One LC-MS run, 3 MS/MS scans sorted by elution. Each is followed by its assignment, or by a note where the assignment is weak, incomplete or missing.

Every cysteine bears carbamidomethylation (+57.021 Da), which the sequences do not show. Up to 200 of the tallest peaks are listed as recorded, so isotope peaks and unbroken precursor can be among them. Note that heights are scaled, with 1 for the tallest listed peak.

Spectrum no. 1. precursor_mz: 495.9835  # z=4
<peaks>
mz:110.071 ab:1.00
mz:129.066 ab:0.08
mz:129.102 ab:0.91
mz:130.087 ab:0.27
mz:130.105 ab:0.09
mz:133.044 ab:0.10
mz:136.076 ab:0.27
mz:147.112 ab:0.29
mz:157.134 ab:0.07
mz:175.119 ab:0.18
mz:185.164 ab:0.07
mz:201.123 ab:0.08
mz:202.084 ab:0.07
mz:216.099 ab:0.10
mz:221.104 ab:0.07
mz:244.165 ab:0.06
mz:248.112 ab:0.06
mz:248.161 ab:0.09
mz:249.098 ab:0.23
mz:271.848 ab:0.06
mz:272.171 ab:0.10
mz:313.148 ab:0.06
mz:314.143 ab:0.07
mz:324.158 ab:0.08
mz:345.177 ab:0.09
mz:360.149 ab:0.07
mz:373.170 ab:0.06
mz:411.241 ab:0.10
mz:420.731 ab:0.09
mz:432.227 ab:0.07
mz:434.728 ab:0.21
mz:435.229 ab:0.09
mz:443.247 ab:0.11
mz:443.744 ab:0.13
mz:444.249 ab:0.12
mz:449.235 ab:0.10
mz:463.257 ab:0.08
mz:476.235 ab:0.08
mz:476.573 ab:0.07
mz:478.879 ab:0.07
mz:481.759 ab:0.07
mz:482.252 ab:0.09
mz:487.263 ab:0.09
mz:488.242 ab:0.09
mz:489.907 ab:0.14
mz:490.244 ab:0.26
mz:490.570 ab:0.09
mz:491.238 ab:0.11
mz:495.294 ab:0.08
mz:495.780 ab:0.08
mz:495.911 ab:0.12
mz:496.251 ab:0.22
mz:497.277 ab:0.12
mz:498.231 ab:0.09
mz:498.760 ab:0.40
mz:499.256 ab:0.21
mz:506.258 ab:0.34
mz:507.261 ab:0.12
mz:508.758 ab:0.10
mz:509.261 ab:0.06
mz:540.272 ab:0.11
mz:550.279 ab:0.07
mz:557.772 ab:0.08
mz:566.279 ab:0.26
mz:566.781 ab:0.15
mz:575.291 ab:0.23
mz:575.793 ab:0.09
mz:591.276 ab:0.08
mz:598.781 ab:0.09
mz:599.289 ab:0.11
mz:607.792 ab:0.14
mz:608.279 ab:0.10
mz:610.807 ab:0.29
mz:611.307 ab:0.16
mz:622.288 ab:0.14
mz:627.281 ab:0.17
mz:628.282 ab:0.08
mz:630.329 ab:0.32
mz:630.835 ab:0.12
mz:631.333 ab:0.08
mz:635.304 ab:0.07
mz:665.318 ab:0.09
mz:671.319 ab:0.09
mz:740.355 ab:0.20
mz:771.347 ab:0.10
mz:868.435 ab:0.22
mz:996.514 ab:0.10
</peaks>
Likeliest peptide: KPDREEIQMSNM(+15.99)GSNTK (80%); else KPDREEIQM(+15.99)SNMGSNTK (10%)
Annotated peaks for the first candidate: 129.102 (y1-H2O+) | 498.760 (b8++) | 506.258 (y5+) | 147.112 (y1+) | 130.087 (y1-NH3+) | 490.244 (b8-NH3++) | 868.435 (b7+) | 434.728 (b7++) | 740.355 (int. PDREEI) | 607.792 (b10++) | 507.261 (y5+ isotope) | 599.289 (b10-NH3++) | 449.235 (y4+) | 996.514 (b8+) | 435.229 (b7++ isotope) | 345.177 (y3-NH3+) | 248.161 (y2+) | 130.105 (y1-H2O+ isotope) | 598.781 (b10-H2O++) | 488.242 (y5-H2O+) | 498.231 (int. PDRE) | 324.158 (b3-NH3+) | 360.149 (int. GSNT)

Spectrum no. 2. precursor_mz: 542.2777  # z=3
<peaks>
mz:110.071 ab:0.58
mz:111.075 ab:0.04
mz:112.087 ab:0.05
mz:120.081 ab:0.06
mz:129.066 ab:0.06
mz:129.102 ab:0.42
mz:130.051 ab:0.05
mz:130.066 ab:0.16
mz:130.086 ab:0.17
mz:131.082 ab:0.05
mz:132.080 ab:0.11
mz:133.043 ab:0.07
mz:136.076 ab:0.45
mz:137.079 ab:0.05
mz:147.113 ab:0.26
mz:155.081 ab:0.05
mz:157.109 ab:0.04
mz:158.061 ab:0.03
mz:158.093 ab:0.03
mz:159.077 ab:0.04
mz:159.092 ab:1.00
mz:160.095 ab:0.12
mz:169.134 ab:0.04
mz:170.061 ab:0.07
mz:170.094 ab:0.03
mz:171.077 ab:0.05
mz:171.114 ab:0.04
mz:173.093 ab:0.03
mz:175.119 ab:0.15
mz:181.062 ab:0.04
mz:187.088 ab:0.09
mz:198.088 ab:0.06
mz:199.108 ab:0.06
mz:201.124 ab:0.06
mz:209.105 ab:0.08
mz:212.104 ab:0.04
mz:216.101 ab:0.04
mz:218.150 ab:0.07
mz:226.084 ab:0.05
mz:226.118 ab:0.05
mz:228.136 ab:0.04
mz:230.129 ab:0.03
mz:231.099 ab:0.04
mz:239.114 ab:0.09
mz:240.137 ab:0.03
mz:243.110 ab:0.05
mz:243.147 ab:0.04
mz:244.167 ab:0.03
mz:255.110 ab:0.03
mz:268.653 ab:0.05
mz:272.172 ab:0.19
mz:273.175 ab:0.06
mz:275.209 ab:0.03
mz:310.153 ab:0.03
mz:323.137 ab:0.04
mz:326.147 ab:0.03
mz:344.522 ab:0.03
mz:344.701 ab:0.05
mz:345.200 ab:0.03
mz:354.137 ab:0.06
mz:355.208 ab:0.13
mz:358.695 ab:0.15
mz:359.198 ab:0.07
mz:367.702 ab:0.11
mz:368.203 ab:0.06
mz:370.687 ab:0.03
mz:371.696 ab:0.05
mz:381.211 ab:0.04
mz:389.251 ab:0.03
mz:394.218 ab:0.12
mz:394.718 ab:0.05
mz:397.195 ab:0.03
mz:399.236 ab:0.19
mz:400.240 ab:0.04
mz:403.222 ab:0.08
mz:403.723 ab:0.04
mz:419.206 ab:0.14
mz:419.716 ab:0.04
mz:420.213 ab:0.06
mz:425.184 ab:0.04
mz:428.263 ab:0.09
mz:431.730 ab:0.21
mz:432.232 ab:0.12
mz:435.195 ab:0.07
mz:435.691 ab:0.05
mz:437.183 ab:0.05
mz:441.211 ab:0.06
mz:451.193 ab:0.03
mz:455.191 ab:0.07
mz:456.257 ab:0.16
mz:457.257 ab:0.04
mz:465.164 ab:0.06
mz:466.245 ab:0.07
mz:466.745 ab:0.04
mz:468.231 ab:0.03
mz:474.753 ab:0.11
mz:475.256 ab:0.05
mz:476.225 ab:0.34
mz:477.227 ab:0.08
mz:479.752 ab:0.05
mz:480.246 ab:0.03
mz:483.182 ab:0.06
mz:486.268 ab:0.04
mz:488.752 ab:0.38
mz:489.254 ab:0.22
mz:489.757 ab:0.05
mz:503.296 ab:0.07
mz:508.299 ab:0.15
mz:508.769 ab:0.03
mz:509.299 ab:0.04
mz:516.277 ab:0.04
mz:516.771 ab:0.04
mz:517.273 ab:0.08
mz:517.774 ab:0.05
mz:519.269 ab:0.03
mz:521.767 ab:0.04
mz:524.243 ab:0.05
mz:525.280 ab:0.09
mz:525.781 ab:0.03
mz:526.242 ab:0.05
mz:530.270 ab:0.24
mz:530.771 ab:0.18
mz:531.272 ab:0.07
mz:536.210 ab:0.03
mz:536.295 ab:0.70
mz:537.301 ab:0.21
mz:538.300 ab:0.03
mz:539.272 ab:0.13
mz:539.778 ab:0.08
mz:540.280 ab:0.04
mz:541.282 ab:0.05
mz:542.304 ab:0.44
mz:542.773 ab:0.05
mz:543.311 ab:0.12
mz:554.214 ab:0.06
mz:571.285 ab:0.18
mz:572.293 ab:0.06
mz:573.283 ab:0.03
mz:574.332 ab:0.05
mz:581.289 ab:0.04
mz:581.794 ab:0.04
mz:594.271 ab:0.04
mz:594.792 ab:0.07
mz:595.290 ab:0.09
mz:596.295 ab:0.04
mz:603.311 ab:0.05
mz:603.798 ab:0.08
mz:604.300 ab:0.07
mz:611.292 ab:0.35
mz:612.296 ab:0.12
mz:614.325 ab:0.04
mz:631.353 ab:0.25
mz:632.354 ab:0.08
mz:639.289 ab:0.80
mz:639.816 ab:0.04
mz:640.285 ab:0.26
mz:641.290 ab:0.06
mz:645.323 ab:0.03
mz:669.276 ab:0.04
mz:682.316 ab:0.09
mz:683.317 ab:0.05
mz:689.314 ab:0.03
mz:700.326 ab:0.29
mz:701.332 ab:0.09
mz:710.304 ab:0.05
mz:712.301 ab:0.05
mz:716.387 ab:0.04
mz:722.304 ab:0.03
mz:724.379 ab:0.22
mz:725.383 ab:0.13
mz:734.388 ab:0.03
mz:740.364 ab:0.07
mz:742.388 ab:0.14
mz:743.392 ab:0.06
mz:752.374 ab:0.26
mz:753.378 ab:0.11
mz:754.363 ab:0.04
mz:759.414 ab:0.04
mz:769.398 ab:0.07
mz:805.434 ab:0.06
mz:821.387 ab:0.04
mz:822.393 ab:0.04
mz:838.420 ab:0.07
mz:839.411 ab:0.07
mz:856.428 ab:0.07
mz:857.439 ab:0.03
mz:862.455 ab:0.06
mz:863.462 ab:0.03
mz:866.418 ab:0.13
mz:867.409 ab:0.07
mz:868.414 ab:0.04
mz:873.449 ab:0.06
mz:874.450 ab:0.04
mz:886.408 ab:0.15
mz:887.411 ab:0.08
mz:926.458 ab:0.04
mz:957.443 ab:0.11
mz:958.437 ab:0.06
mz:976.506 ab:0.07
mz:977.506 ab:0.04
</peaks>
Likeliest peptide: RFDGYLNQGANNKK (99%)
Precursor error: -0.3 ppm
Residues whose order the peaks leave open: R1-D3
Annotated peaks: 639.289 (b5+) | 136.076 (immonium Y) | 129.102 (y1-H2O+) | 611.292 (a5+) | 476.225 (b4+) | 147.113 (y1+) | 752.374 (b6+) | 631.353 (y6+) | 724.379 (a6+) | 130.086 (y1-NH3+) | 742.388 (y7-NH3+) | 419.206 (b3+) | 866.418 (b7+) | 725.383 (a6+ isotope) | 612.296 (a5+ isotope) | 753.378 (b6+ isotope) | 477.227 (b4+ isotope) | 632.354 (y6+ isotope) | 856.428 (y8-NH3+) | 503.296 (y4+) | 838.420 (a7+) | 873.449 (y8+) | 743.392 (y7-NH3+ isotope) | 420.213 (b3+ isotope) | 120.081 (immonium F) | 112.087 (immonium R-NH3) | 574.332 (y5+) | 243.110 (int. GAN) | 371.696 (y7-NH3++) | 137.079 (immonium Y isotope) | 874.450 (y8+ isotope) | 486.268 (y4-NH3+) | 759.414 (y7+) | 614.325 (y6-NH3+) | 275.209 (y2+) | 857.439 (y8-NH3+ isotope) | 389.251 (y3+)
Looks chimeric with: RIEHPTAGNTEAWEDTHAK [z=4] - 218.150 (y2+) | 355.208 (y3+) | 399.236 (b3+) | 456.257 (y4+) | 536.295 (b4+) | 571.285 (y5+) | 700.326 (y6+) | 805.434 (b7+) | 862.455 (b8+) | 886.408 (y7+) | 957.443 (y8+)

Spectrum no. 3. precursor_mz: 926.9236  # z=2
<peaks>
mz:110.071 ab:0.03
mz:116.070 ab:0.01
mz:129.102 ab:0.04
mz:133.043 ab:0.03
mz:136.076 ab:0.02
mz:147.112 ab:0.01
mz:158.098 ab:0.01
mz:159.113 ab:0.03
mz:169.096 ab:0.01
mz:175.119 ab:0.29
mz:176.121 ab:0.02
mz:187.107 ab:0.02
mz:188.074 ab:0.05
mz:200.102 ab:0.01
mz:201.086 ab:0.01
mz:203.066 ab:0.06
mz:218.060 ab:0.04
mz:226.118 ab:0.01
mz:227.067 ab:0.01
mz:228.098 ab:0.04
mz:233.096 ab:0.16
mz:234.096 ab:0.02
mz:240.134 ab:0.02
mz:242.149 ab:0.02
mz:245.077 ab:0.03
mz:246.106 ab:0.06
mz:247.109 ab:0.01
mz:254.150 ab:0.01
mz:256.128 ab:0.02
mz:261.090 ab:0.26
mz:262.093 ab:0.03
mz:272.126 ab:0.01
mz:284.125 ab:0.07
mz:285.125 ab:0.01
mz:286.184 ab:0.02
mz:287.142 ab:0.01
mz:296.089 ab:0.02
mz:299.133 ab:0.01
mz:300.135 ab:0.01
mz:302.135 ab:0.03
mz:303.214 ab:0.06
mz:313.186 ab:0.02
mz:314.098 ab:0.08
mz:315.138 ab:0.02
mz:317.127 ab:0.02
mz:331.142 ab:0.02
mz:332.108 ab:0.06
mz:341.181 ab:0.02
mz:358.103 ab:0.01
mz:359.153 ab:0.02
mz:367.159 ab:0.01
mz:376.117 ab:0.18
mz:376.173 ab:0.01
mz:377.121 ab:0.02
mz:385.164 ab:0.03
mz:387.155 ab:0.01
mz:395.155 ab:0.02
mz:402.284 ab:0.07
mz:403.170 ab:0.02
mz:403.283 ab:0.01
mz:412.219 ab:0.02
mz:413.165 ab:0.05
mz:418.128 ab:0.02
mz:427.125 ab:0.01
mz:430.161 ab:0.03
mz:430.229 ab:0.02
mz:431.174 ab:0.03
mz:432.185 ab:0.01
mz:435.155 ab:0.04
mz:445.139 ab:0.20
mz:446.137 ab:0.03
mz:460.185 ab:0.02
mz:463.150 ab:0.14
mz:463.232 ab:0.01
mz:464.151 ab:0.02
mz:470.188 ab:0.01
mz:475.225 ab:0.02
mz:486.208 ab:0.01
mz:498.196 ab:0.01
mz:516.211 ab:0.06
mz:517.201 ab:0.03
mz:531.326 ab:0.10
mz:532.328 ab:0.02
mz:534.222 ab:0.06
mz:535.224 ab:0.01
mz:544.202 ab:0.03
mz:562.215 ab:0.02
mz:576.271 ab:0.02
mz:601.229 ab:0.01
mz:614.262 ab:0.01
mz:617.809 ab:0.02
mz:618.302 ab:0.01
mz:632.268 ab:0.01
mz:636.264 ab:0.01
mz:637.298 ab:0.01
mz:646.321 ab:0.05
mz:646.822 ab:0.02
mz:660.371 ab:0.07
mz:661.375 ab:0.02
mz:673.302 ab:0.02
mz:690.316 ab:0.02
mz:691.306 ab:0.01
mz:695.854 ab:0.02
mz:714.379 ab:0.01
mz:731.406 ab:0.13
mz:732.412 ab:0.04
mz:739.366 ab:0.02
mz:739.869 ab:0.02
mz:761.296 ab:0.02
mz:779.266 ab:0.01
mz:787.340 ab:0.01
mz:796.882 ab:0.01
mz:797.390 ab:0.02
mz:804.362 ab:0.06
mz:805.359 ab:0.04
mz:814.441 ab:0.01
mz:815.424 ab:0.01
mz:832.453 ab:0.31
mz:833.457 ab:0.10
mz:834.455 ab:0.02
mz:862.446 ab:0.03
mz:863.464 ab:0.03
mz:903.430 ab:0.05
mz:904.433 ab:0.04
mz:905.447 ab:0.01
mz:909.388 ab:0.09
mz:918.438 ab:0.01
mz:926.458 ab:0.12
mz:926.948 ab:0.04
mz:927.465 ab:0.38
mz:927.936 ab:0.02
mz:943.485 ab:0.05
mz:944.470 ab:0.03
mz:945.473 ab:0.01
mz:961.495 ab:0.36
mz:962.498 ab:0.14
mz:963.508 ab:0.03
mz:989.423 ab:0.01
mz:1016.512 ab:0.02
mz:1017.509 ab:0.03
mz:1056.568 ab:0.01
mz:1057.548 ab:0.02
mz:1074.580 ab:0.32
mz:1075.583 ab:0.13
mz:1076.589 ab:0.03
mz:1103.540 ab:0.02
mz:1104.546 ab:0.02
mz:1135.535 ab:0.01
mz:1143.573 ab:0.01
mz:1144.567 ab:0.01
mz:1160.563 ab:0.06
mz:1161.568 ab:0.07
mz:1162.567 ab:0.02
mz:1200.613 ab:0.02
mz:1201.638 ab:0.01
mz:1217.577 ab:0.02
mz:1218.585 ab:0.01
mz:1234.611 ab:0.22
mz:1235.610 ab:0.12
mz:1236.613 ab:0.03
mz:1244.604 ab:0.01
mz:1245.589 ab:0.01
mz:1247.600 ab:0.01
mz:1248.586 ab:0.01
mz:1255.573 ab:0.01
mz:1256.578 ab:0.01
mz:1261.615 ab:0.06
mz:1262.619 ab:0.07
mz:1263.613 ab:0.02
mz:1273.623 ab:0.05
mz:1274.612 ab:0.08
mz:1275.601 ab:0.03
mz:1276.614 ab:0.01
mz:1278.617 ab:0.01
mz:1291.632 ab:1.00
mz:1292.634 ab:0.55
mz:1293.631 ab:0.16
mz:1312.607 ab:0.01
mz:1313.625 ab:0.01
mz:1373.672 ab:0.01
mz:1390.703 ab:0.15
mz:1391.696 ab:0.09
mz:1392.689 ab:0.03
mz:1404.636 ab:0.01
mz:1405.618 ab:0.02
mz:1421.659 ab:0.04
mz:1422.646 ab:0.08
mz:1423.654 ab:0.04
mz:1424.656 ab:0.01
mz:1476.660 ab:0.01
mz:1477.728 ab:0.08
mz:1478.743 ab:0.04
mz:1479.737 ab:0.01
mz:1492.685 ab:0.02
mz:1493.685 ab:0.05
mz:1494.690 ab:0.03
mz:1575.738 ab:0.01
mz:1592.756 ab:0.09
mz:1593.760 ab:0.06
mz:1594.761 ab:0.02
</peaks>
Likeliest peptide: MEDSVGCLETAEEVKR (99%)
Precursor error: -0.9 ppm
Residues whose order the peaks leave open: M1-E2
Annotated peaks: 1291.632 (y11+) | 1292.634 (y11+ isotope) | 961.495 (y8+) | 1074.580 (y9+) | 832.453 (y7+) | 175.119 (y1+) | 261.090 (b2+) | 1234.611 (y10+) | 445.139 (b4-H2O+) | 376.117 (b3+) | 1293.631 (y11+ 2nd isotope) | 233.096 (a2+) | 1390.703 (y12+) | 463.150 (b4+) | 962.498 (y8+ isotope) | 731.406 (y6+) | 1075.583 (y9+ isotope) | 1235.610 (y10+ isotope) | 531.326 (y4+) | 833.457 (y7+ isotope) | 1391.696 (y12+ isotope) | 1592.756 (y14+) | 1274.612 (y11-NH3+) | 314.098 (int. EDS-H2O) | 1477.728 (y13+) | 660.371 (y5+) | 402.284 (y3+) | 284.125 (int. DSV-H2O) | 1593.760 (y14+ isotope) | 534.222 (a5+) | 303.214 (y2+) | 203.066 (int. DS) | 332.108 (int. EDS) | 943.485 (y8-H2O+) | 1273.623 (y11-H2O+) | 646.321 (y11++) | 218.060 (int. GC) | 1478.743 (y13+ isotope) | 732.412 (y6+ isotope) | 435.155 (a4+) | 159.113 (int. SV-CO) | 1236.613 (y10+ 2nd isotope) | 302.135 (int. DSV) | 544.202 (b5-H2O+) | 133.043 (immonium C(cam)) | 944.470 (y8-NH3+) | 431.174 (int. EDSV) | 1392.689 (y12+ 2nd isotope) | 1076.589 (y9+ 2nd isotope) | 262.093 (b2+ isotope) | 245.077 (int. ED) | 963.508 (y8+ 2nd isotope) | 331.142 (int. GCL) | 646.822 (y11++ isotope) | 377.121 (b3+ isotope) | 317.127 (int. VGC) | 695.854 (y12++) | 661.375 (y5+ isotope) | 187.107 (int. SV) | 1217.577 (y10-NH3+) | 532.328 (y4+ isotope) | 464.151 (b4+ isotope) | 562.215 (b5+) | 739.366 (y13++) | 460.185 (int. GCLE) | 1057.548 (y9-NH3+) | 617.809 (y10++) | 797.390 (y14++ isotope) | 1594.761 (y14+ 2nd isotope) | 286.184 (y2-NH3+) | 834.455 (y7+ 2nd isotope) | 176.121 (y1+ isotope) | 739.869 (y13++ isotope) | 1218.585 (y10-NH3+ isotope) | 1056.568 (y9-H2O+) | 815.424 (y7-NH3+) | 1479.737 (y13+ 2nd isotope) | 796.882 (y14++) | 535.224 (a5+ isotope) | 814.441 (y7-H2O+) | 945.473 (y8-NH3+ isotope) | 714.379 (y6-NH3+) | 358.103 (b3-H2O+) | 779.266 (b7+) | 601.229 (b6-H2O+) | 227.067 (int. ED-H2O) | 169.096 (int. SV-H2O) | 285.125 (int. DSV-H2O isotope) | 1373.672 (y12-NH3+) | 1575.738 (y14-NH3+) | 201.086 (int. AE)

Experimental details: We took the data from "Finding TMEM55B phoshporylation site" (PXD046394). The sample under study is from Homo sapiens. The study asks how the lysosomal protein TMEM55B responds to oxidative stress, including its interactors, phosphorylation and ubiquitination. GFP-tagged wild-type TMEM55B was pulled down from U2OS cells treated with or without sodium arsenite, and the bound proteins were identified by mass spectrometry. Recorded for this sample: strain: U2OS; material: cells; genotype: TMEM55B wild type-GFP expression (adenovirus); treatment: sodium arsenite; dose: 300 µM; time: 2 h; extract: GFP pull-down, gel band, chymotrypsin digest. Measured on Orbitrap Fusion Lumos (HCD).